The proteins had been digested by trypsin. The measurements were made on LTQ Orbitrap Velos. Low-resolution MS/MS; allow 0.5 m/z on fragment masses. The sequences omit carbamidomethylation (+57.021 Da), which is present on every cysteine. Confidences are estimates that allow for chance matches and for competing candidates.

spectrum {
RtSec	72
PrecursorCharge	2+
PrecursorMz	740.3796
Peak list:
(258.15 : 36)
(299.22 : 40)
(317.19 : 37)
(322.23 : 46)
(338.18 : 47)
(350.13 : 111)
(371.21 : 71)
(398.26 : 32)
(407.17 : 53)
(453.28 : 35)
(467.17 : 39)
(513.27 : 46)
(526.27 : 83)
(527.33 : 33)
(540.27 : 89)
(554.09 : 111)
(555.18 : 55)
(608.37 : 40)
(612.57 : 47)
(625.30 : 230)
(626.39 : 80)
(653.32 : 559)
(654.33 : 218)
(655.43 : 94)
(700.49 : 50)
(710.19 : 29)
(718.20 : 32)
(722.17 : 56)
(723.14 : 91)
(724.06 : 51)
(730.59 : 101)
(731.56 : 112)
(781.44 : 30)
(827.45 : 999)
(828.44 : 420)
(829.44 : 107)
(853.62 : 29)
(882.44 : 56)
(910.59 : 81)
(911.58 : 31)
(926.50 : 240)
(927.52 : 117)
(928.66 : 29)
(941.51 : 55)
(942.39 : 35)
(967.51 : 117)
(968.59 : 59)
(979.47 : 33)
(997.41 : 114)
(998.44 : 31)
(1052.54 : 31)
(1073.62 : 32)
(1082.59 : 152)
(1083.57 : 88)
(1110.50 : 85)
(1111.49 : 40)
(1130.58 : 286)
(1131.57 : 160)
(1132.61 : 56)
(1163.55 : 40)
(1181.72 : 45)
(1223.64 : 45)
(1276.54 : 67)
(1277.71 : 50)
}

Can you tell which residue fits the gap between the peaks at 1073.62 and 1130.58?
Observed difference: 56.96. Matching residue: glycine (G). Residue mass: 57.02.

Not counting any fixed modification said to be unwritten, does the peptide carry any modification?
No.

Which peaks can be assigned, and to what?
322.23: a2
350.13: b2
398.26: y4-18
407.17: b3
513.27: y5-17
526.27: a4
554.09: b4
555.18: b4 13C
625.30: a5
653.32: b5
654.33: b5 13C
731.56: parent-18^2
827.45: y8
828.44: y8 13C
926.50: y9
927.52: y9 13C
1073.62: y10
1130.58: y11
1131.57: y11 13C
1276.54: b11
1277.71: b11 13C

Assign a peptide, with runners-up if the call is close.
YWGFVPEANLVGK 0.98

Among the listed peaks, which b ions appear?
b2, b3, b4, b5 and b11.

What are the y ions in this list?
y8, y9, y10 and y11.

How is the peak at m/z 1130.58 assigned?
The m/z 1130.58 peak is y11, meaning the last 11 residues (GFVPEANLVGK), charge 1+.